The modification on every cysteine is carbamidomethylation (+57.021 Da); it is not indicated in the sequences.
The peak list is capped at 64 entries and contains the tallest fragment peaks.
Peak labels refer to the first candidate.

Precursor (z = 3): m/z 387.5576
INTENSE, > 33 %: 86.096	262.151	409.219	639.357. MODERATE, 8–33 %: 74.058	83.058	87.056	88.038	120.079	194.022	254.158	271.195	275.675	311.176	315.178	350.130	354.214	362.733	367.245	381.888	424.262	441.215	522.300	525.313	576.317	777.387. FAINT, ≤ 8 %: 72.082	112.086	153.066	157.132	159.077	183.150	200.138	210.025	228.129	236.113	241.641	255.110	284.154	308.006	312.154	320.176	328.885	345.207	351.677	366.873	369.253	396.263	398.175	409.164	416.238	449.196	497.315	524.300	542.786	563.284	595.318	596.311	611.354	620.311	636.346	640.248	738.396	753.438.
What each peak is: 262.151 y2 +SR; 409.219 y3 +F; 522.300 y4 +I; 636.346 y5 +N; 254.158 b2 +RP; 367.245 b3 +I; 424.262 b4 +G; 525.313 b5 +T; 639.357 b6 +N; 777.387 y7-NH3; 311.176 b6-H2O++; 497.315 a5; 159.077 internal-GT; 74.058 imm(T); 86.096 imm(L/I); 87.056 imm(N); 112.086 imm(R-NH3); 120.079 imm(F)
Match: RPIGTNIFSR
Reliability: almost certain
Modifications: none
Chemical formula: C51H85N17O14
Mass error: +4.1 ppm
Intensity explained: 58%
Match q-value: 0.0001
Organism: Haloferax mediterranei
Measured neutral mass: 1159.651 Da
Order not shown by the fragments: R1-P2, S9-R10

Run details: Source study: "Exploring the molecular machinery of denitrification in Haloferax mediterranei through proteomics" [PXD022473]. organism=Haloferax mediterranei ATCC 33500. Recorded for this sample: strain: R-4 (ATCC 33500); material: membrane fraction (detergent micelles); genotype: wild type; treatment: anaerobic with 50 mM nitrate (denitrifying); time: 6 days anaerobic incubation; medium: 20% salt water with 0.5% yeast extract; extract: Triton X-100 solubilised membrane proteins; method: reversed-phase peptide LC, positive ESI QTOF, Auto MS/MS. Digestion protease: trypsin. Ions fragmented via CID.